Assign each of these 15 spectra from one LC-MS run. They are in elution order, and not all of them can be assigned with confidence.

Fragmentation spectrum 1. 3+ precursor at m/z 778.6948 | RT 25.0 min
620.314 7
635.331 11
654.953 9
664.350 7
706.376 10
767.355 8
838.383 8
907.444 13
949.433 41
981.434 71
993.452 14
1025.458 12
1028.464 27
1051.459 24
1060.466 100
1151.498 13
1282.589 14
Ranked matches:
- TIASPGHGIM[Oxidation]AMDESNATC[Carbamidomethyl]GK[Methyl]R: very low
- TIASPGHGIMAM[Oxidation]DESNATC[Carbamidomethyl]GK[Methyl]R: very low
- TIASP[Oxidation]GHGIMAMDESNATC[Carbamidomethyl]GK[Methyl]R: very low
Annotated peaks, assuming the first: 635.331 -> y5; 706.376 -> y6; 907.444 -> y8; 1151.498 -> y10; 981.434 -> y18 2+; 1060.466 -> y20 2+; 664.350 -> b7; 949.433 -> y18-CH4SO 2+; 1051.459 -> y20-H2O 2+

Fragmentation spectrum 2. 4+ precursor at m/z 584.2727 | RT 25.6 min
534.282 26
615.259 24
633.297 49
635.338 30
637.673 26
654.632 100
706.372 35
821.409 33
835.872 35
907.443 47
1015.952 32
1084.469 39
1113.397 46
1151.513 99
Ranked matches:
- TIASPGHGIM[Oxidation]AMDESNATC[Carbamidomethyl]GK[Methyl]R: very low
- TIASPGHGIMAM[Oxidation]DESNATC[Carbamidomethyl]GK[Methyl]R: very low
Annotated peaks, assuming the first: 534.282 -> y4; 635.338 -> y5; 706.372 -> y6; 907.443 -> y8; 1151.513 -> y10; 835.872 -> y15 2+; 654.632 -> y18 3+; 1015.952 -> y19-H2O 2+

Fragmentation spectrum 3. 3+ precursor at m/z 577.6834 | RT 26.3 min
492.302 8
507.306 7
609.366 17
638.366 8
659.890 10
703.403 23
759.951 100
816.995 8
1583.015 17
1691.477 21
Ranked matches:
- VILSTHLGRPK[Formyl]GVTPK: very low
- VILSTHLGRPKGVT[Formyl]PK: very low
Annotated peaks, assuming the first: 609.366 -> y11 2+; 659.890 -> y12 2+; 703.403 -> y13 2+; 759.951 -> y14 2+

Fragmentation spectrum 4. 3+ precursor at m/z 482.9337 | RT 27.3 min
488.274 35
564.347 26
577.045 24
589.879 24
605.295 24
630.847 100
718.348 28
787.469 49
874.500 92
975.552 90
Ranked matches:
- SVGDLTSADLKGK[Formyl]K: very low
- SVGDLTSADLK[Formyl]GKK: very low
Annotated peaks, assuming the first: 787.469 -> y7; 874.500 -> y8; 975.552 -> y9; 488.274 -> y9 2+; 630.847 -> y12 2+

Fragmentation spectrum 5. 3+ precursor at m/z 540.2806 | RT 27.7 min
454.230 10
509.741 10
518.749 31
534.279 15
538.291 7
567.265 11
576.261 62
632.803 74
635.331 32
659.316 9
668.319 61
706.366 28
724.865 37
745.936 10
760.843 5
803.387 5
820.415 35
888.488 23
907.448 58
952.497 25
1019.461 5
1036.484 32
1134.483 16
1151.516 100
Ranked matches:
- GILAIDESNATC[Carbamidomethyl]GK[Methyl]R: medium
- GILAIDESNATC[Carbamidomethyl]GKR[Methyl]: very low
Annotated peaks, assuming the first: 534.279 -> y4; 635.331 -> y5; 706.366 -> y6; 820.415 -> y7; 907.448 -> y8; 454.230 -> y8 2+; 1036.484 -> y9; 518.749 -> y9 2+; 1151.516 -> y10; 576.261 -> y10 2+; 632.803 -> y11 2+; 668.319 -> y12 2+; 724.865 -> y13 2+; 803.387 -> y7-NH3; 1019.461 -> y9-NH3; 509.741 -> y9-H2O 2+; 1134.483 -> y10-NH3; 659.316 -> y12-H2O 2+

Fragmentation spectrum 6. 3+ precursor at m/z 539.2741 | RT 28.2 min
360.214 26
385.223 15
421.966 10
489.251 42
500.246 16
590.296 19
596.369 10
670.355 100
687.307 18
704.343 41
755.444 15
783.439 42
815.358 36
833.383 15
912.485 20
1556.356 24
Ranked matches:
- RLDS[Formyl]IGLENTEANR: fairly high
Bonds covered: 7 of 13; Residues the ladder does not order: R1-D3, I5-G6, E11-R14
Annotated peaks: 489.251 -> y4; 590.296 -> y5; 704.343 -> y6; 833.383 -> y7; 385.223 -> b3; 500.246 -> b4; 670.355 -> b6; 783.439 -> b7; 912.485 -> b8; 687.307 -> y6-NH3; 815.358 -> y7-H2O; 755.444 -> a7

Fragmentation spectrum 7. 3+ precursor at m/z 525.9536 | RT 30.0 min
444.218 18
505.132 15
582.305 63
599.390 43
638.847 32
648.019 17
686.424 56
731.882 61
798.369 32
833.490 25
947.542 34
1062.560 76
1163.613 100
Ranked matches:
- IGEITS[Formyl]GGFSPNLKK: fairly high
Bonds covered: 8 of 14; Residues the ladder does not order: G2-E3, P11-K15
Annotated peaks: 599.390 -> y5; 686.424 -> y6; 833.490 -> y7; 947.542 -> y9; 1062.560 -> y10; 1163.613 -> y11; 582.305 -> y11 2+; 638.847 -> y12 2+; 731.882 -> y14 2+

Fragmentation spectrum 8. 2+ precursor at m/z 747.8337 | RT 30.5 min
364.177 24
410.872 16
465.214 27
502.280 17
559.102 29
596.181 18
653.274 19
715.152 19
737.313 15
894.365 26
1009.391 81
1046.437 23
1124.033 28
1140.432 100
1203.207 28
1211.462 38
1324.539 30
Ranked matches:
- GILAMDES[Formyl]NATC[Carbamidomethyl]GK: very low
Annotated peaks: 465.214 -> y4; 894.365 -> y8; 1009.391 -> y9; 1140.432 -> y10; 1211.462 -> y11; 1324.539 -> y12

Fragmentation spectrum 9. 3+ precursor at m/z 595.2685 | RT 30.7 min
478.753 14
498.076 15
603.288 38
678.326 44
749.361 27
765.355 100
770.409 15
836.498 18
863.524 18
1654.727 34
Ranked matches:
- EAIWC[Carbamidomethyl]GSTNSTTE[Methyl]EGK: very low
- EAIWC[Carbamidomethyl]GSTNSTTEE[Methyl]GK: very low
Annotated peaks, assuming the first: 678.326 -> y6; 765.355 -> y7; 1654.727 -> y15

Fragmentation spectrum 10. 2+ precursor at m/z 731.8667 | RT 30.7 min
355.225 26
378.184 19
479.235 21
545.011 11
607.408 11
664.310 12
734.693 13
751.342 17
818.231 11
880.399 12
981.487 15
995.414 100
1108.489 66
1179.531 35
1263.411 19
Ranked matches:
- GILAIDESNATC[Propionamide]GK: medium
Annotated peaks: 378.184 -> y3; 479.235 -> y4; 664.310 -> y6; 751.342 -> y7; 880.399 -> y8; 995.414 -> y9; 1108.489 -> y10; 1179.531 -> y11

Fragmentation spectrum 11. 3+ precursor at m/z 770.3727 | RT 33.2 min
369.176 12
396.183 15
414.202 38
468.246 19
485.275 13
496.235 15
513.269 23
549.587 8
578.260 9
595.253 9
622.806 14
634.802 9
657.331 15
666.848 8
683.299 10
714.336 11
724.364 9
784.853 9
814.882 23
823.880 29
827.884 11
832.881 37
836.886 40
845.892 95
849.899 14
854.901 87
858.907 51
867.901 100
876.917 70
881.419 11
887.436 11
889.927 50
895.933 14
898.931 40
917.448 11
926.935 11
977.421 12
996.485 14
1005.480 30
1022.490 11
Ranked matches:
- ADLNVPLDDNQTITDDTRIR and an aluminium ion in place of three protons (+23.958 Da), position not fixed by the fragments: low
Annotated peaks: 666.848 -> y11 2+; 724.364 -> y12 2+; 898.931 -> y15 2+; 1005.480 -> y17 2+; 414.202 -> b4; 513.269 -> b5; 977.421 -> b9; 784.853 -> y13-H2O 2+; 889.927 -> y15-H2O 2+; 996.485 -> y17-H2O 2+; 496.235 -> b5-NH3; 485.275 -> a5

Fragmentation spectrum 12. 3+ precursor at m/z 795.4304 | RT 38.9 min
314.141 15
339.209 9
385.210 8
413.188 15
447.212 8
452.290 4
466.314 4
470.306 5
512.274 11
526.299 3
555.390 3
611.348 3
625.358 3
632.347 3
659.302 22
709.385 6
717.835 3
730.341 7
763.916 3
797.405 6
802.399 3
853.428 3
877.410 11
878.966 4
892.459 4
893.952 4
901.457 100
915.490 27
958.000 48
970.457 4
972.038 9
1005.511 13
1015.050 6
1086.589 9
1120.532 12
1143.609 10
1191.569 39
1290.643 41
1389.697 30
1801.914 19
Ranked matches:
- GVSLLLPTDVVVADKFAPDANS[Formyl]K: medium
Annotated peaks: 659.302 -> y6; 730.341 -> y7; 877.410 -> y8; 1005.511 -> y9; 1120.532 -> y10; 1191.569 -> y11; 1290.643 -> y12; 1389.697 -> y13; 802.399 -> y15 2+; 1801.914 -> y17; 901.457 -> y17 2+; 958.000 -> y18 2+; 470.306 -> b5; 892.459 -> y17-H2O 2+; 339.209 -> b4-H2O; 452.290 -> b5-H2O; 385.210 -> internal-VVAD; 512.274 -> internal-PTDVV; 611.348 -> internal-PTDVVV

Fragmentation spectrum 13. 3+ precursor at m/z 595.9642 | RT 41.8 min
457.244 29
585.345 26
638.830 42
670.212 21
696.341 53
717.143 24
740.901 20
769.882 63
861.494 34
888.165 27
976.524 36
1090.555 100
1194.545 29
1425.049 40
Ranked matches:
- VFFDWNDYLKFYK with an M+1 precursor: high
Bonds covered: 8 of 12; Taxon: Arabidopsis thaliana; Residues the ladder does not order: V1-F2, Y8-L9, F11-K13
Annotated peaks: 457.244 -> y3; 585.345 -> y4; 861.494 -> y6; 976.524 -> y7; 1090.555 -> y8; 638.830 -> y9 2+; 696.341 -> y10 2+; 769.882 -> y11 2+

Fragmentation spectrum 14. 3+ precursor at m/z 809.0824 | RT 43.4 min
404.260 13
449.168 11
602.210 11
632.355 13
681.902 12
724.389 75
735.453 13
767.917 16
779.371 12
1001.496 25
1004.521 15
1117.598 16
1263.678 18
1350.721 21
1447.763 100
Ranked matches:
- DVPIFSMTSPSFLH[Oxidation]DFAITKR: very low
Annotated peaks: 404.260 -> y3; 735.453 -> y6; 1263.678 -> y10; 632.355 -> y10 2+; 1350.721 -> y11; 1447.763 -> y12; 724.389 -> y12 2+; 767.917 -> y13 2+; 779.371 -> b14-H2O 2+

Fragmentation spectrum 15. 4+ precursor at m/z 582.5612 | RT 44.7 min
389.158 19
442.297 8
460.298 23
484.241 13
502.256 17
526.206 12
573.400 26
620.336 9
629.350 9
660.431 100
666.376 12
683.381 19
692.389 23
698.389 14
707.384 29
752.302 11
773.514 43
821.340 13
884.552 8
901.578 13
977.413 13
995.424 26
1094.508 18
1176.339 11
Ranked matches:
- SSVDLPESVGVFGQQISLSLLK with an aluminium ion in place of three protons (+23.958 Da); the site is not settled: low
Annotated peaks: 573.400 -> y5; 660.431 -> y6; 773.514 -> y7; 901.578 -> y8; 502.256 -> b5; 752.302 -> b7; 995.424 -> b10; 1094.508 -> b11; 442.297 -> y4-H2O; 884.552 -> y8-NH3; 484.241 -> b5-H2O; 821.340 -> b8-H2O; 977.413 -> b10-H2O

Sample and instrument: Derived from Arabidopsis thaliana. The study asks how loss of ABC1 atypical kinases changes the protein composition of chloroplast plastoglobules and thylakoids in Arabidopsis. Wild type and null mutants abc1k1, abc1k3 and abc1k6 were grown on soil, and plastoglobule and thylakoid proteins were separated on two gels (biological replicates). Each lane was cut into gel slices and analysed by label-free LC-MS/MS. Sample details: strain: Col-0; time: 2.5 weeks growth; medium: soil, 16 hour photoperiod. Peptides were generated by digestion with trypsin. Instrument | Q Exactive.